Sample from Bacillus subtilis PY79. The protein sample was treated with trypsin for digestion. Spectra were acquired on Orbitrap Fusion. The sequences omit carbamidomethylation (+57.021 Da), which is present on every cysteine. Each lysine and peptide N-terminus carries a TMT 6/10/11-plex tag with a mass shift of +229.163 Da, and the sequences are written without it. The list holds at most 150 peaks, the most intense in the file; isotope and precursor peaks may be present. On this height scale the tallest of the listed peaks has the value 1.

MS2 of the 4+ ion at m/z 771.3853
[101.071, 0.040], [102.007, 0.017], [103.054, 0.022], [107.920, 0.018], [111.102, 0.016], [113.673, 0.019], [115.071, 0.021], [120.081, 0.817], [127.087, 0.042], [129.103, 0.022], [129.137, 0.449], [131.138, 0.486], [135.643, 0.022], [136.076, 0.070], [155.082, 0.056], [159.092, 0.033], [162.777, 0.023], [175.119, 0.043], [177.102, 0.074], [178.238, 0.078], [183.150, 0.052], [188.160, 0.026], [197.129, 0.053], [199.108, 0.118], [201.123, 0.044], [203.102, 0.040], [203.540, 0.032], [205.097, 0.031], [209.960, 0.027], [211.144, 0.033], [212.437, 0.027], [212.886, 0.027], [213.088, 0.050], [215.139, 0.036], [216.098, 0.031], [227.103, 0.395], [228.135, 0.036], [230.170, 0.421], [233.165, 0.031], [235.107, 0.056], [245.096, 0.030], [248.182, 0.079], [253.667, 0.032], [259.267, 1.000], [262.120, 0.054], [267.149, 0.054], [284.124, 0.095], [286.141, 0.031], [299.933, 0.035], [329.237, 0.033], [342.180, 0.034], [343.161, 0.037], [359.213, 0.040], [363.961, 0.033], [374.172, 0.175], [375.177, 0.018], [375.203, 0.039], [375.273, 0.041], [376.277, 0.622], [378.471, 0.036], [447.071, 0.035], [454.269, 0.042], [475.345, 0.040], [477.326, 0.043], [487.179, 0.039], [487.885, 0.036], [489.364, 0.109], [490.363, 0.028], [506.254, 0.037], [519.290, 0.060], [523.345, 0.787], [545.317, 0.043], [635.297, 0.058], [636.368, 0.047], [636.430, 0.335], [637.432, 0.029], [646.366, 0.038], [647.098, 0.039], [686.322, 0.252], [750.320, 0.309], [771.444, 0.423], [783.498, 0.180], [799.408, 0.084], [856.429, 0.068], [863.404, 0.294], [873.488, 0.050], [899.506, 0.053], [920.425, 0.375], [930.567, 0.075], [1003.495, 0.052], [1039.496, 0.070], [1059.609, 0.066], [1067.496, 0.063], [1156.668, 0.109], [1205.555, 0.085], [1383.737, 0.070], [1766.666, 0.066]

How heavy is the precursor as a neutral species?
3081.512 Da; that is (m/z − 1.00728) times 4.

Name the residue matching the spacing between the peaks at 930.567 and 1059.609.
Delta = 129.042; match: glutamate (E) (residue mass 129.043).

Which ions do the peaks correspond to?
376.277 (y1 +K), 523.345 (y2 +F), 636.430 (y3 +L), 783.498 (y4 +F), 930.567 (y5 +F), 1059.609 (y6 +E), 1156.668 (y7 +P), 359.213 (b1 +E), 506.254 (b2 +M[Oxidation]), 635.297 (b3 +E), 750.320 (b4 +D), 863.404 (b5 +L), 920.425 (b6 +G), 1067.496 (b7 +F), 686.322 (b4-64), 799.408 (b5-64), 856.429 (b6-64), 1003.495 (b7-64), 1205.555 (b9-64), 1039.496 (a7), 127.087 (internal-GP-28), 155.082 (internal-GP), 177.102 (internal-GF-28), 199.108 (internal-PE-28), 205.097 (internal-GF), 227.103 (internal-PE), 228.135 (internal-NL), 235.107 (internal-FS), 262.120 (internal-FN), 284.124 (internal-GPE), 286.141 (internal-DLG), 374.172 (internal-PEF), 375.203 (internal-FNL), 120.081 (immonium F), 230.170 (cleaved tag), 129.137 (tag reporter), 131.138 (tag reporter), 375.177 (internal-PEF iso1), 637.432 (y3 iso1)

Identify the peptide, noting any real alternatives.
EM[Oxidation]EDLGFSDFNLGPEPEFFLFK
Match probability: 99%

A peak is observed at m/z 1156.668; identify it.
Ion y7 is the peak at m/z 1156.668: the last 7 residues (PEFFLFK), charge 1+.

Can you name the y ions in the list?
y1, y2, y3, y4, y5, y6 and y7.

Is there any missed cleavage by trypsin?
Missed sites: 0.